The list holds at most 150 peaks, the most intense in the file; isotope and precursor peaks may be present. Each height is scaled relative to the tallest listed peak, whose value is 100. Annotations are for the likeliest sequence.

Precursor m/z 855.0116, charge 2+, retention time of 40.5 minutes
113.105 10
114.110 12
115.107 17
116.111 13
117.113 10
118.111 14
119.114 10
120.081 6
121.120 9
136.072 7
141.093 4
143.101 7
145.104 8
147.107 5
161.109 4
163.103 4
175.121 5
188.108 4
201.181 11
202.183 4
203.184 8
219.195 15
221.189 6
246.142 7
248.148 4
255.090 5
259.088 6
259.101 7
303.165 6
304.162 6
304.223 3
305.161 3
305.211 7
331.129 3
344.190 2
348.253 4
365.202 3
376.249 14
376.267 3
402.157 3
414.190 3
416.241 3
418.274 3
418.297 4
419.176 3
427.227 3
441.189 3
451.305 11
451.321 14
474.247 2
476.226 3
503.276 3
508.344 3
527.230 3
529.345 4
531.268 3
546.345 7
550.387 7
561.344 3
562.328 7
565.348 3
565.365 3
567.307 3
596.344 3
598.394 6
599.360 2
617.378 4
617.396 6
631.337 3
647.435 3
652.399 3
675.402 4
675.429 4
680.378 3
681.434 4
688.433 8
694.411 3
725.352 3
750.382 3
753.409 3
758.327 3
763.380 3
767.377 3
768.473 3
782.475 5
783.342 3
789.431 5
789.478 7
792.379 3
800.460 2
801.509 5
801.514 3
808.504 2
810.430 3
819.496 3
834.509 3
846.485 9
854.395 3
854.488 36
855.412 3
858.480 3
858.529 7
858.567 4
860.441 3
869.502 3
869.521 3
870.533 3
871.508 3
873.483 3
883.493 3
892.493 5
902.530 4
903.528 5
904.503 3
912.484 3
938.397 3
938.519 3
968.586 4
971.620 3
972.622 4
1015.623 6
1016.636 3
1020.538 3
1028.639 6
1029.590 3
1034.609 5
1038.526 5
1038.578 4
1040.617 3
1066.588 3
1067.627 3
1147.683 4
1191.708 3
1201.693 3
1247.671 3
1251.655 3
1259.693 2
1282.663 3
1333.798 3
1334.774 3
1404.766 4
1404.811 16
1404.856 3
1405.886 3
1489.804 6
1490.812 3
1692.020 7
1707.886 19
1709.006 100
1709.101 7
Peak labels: 451.32 is y1 | 565.37 is y2 | 694.41 is y3 | 1034.61 is y6 | 1147.68 is y7 | 1333.80 is y8 | 376.25 is b1 | 562.33 is b2 | 675.40 is b3 | 902.53 is b5 | 1015.62 is b6 | 789.48 is y4-H2O | 903.53 is y5-NH3 | 565.35 is y7-H2O++ | 348.25 is a1 | 846.49 is p-NH3++ | 305.21 is cleaved tag | 113.11 is reporter | 114.11 is reporter | 115.11 is reporter | 116.11 is reporter | 117.11 is reporter | 118.11 is reporter | 119.11 is reporter | 121.12 is reporter
Peptide: (+304.21)-AWLNLLENK(+304.21)
How sure: good
Other candidates: -
PTMs: an iTRAQ 8-plex tag on the N-terminus and an iTRAQ 8-plex tag on K9 | Theoretical neutral mass: 1708.0133 Da | Precursor mass error: -2.7 ppm | Intensity explained: 23% | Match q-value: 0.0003 | Measured neutral mass: 1708.009 Da

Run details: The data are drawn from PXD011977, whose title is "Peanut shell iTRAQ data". Taxonomy: Arachis hypogaea. The sample: run type: fraction series; material: shell; extract: high-pH reversed-phase peptide fraction; itraq channels: mixed treatment conditions. Enzyme: trypsin. Mass spectrometer: TripleTOF 5600.